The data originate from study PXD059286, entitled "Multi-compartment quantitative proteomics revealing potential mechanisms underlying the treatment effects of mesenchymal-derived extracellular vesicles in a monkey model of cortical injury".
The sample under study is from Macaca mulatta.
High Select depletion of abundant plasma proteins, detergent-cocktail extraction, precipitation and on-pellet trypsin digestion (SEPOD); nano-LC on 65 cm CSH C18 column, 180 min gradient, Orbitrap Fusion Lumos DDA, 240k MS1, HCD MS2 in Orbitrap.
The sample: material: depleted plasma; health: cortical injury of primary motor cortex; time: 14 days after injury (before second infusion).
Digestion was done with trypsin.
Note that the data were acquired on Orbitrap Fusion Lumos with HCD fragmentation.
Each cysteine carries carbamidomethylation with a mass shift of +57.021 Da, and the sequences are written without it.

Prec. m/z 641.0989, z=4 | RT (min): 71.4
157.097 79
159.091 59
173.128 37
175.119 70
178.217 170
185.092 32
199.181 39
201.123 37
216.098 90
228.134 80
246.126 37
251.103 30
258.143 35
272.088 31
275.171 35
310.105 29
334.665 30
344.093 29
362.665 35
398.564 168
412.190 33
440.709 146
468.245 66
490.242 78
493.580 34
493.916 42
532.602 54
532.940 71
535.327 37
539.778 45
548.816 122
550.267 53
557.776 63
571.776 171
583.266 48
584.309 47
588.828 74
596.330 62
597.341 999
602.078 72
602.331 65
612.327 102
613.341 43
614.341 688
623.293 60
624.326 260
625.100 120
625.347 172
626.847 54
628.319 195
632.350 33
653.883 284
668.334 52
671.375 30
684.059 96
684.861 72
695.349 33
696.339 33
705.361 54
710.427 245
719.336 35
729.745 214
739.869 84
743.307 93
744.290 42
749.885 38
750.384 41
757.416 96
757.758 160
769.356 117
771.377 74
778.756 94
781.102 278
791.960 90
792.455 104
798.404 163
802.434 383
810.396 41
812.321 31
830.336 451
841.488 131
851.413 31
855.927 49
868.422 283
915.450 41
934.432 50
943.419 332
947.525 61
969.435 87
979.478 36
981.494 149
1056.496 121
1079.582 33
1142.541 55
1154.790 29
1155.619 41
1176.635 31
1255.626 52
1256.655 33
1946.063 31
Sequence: GVAM[Oxidation]HRPDVYLLPPAREQLNLR
Match confidence: firm
Modified residues: oxidation on M4
Molecular formula: C113H185N35O31S
Monoisotopic mass: 2560.3696 Da
Precursor mass error: -1.2 ppm
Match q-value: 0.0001
Order not fixed by the main ion series: P7-D8, P14-L21
Peaks accounted for:
b2: 157.097
y1: 175.119
b3: 228.134
b6^2: 334.665
y10^3: 398.564
b8^2: 440.709
b9^2: 490.242
y9^2: 548.816
b10^2: 571.776
y10-NH3^2: 588.828
y10^2: 597.341
y20^4: 602.078
y20^4+i: 602.331
precursor-CH4SO^4: 625.100
precursor-CH4SO^4+i: 625.347
y21^4: 626.847
b11^2: 628.319
y11^2: 653.883
b6: 668.334
y17^3: 684.059
b12^2: 684.861
y12^2: 710.427
y18^3: 729.745
y19^3: 778.756
y13^2: 791.960
y13^2+i: 792.455
y20^3: 802.434
y14^2: 841.488
y16^2: 947.525
b9: 979.478
b10: 1142.541
b11: 1255.626
Likely interfering peptide: YSFKDQVLISCDTGYK, charge 3, m/z 641.98; its peaks: b2 251.103, y4 468.245, y6 743.307, b6 769.356, y7 830.336, b7 868.422, y8 943.419